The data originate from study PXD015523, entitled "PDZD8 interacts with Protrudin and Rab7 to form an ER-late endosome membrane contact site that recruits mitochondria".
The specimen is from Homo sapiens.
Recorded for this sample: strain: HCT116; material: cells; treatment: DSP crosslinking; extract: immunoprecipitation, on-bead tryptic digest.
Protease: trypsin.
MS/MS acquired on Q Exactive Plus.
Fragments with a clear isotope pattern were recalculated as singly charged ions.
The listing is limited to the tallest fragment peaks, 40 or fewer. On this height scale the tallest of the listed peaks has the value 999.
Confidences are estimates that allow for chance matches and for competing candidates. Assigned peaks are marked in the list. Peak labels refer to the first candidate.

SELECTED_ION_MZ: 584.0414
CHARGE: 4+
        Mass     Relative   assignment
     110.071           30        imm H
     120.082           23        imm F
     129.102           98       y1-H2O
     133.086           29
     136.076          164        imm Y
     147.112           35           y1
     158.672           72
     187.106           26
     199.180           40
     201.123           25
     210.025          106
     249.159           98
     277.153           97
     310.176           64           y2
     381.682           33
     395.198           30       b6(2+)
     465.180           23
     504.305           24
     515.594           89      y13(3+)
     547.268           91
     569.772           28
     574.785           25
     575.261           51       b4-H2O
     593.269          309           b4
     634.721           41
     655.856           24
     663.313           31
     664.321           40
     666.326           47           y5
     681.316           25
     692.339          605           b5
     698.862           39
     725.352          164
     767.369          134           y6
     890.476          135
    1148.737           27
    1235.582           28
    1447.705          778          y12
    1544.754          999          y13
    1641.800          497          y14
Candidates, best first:
  KYWDVPPPGFEHITPMQYK (fairly confident, 90%)
PTMs: none | Molecular formula: C112H157N25O28S | Calculated monoisotopic mass: 2332.1351 Da | Error: +0.6 ppm | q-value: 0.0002 | Source protein: Splicing factor U2AF 65 kDa subunit (U2AF2, P26368) | Residues: 90-108 | Species: Homo sapiens | Precursor neutral mass: 2332.136 Da